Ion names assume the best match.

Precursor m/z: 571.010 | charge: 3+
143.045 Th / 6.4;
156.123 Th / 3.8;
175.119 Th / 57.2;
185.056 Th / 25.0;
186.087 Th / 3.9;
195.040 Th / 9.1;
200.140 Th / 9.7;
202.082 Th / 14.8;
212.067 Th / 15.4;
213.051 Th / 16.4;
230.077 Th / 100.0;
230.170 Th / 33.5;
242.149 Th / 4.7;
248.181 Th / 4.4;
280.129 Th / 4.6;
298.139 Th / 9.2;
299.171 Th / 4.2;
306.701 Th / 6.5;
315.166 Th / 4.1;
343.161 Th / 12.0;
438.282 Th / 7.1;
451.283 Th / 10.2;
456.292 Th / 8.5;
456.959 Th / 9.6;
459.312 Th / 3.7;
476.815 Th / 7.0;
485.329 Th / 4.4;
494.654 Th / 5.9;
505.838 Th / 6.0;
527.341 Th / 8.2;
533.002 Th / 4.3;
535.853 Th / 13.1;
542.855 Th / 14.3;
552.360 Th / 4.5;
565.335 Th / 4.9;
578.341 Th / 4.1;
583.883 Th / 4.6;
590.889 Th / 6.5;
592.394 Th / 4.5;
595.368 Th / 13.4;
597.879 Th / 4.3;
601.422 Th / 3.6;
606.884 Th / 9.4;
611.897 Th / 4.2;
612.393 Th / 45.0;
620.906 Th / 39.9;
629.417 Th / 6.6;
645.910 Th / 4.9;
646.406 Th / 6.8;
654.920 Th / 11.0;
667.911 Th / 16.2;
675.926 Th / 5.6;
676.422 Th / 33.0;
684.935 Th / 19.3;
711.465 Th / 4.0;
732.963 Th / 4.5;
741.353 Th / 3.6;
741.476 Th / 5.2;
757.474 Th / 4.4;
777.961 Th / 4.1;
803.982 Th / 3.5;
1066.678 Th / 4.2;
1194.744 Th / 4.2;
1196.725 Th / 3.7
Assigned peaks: 175.12 y1 | 612.39 y5 | 306.70 y5^2 | 485.33 y6^2 | 535.85 y7^2 | 592.39 y8^2 | 620.91 y9^2 | 684.94 y10^2 | 456.96 y10^3 | 741.48 y11^2 | 494.65 y11^3 | 230.08 b2 | 343.16 b3 | 595.37 y5-NH3 | 476.82 y6-NH3^2 | 527.34 y7-NH3^2 | 583.88 y8-NH3^2 | 611.90 y9-H2O^2 | 675.93 y10-H2O^2 | 676.42 y10-NH3^2 | 732.96 y11-NH3^2 | 212.07 b2-H2O | 213.05 b2-NH3 | 202.08 a2 | 315.17 a3 | 565.34 precursor-NH3^3 | 186.09 int(QG) | 242.15 int(IQ) | 299.17 int(IQG) | 438.28 int(PAIR) | 459.31 int(TK[TMT6plex]) | 629.42 int(GITK[TMT6plex]) | 230.17 cleaved tag
First choice: DNIQGITK[TMT6plex]PAIRR
Assignment confidence: firm
PTMs: a TMT 6/10/11-plex tag on K8 | Formula: C71[13C]4H132N23[15N]O21 | Bond coverage: 8 of 12 | Source protein: Histone H4 (H4C1, P62805) | Protein positions: 25-37 | Protein's organism: Homo sapiens | Measured neutral mass: 1710.008 Da

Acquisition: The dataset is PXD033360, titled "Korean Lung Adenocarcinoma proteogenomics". Derived from Homo sapiens. Digestion of the proteins employed trypsin. Instrument: Q Exactive, HCD.